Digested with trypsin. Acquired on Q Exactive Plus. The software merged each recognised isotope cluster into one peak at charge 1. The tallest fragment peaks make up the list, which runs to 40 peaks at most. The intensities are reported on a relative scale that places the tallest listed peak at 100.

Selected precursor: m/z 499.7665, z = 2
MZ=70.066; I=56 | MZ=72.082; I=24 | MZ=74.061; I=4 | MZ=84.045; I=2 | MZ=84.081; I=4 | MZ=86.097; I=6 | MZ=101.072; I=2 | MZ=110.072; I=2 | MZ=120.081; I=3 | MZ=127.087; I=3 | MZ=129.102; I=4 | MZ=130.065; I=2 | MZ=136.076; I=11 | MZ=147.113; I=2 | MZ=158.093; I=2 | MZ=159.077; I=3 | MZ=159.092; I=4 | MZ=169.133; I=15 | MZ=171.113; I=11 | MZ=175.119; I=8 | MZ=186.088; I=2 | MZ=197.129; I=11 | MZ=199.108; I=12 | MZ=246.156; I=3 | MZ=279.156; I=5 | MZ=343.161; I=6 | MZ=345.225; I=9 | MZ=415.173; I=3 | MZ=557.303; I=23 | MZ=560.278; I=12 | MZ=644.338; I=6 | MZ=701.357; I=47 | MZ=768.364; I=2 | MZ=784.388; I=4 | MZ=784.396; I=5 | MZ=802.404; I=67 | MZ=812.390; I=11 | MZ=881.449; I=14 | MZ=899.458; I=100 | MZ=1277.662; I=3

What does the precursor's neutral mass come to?
The calculation (m/z − 1.00728) × 2 returns 997.518 Da.

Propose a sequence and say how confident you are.
VPTGSPDAVR
Est. probability: 0.99

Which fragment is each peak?
175.119 y(1); 345.225 y(3); 557.303 y(5); 279.156 y(5)^2; 644.338 y(6); 701.357 y(7); 802.404 y(8); 899.458 y(9); 197.129 b(2); 158.093 y(1)-NH3; 784.396 y(8)-H2O; 881.449 y(9)-H2O; 169.133 a(2); 159.077 int. TG; 171.113 int. AV; 199.108 int. PT; 343.161 int. PTGS; 70.066 imm. P; 72.082 imm. V; 74.061 imm. T

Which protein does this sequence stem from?
Glutamine synthetase (IPC1295_31195, A0A072ZGE6), residues 344 to 353; number of other genes with the same peptide: 17.

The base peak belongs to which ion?
Assignment for m/z 899.458: y(9), i.e. the last 9 residues (PTGSPDAVR), charge 1+.

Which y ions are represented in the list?
y1, y3, y5, y6, y7, y8 and y9.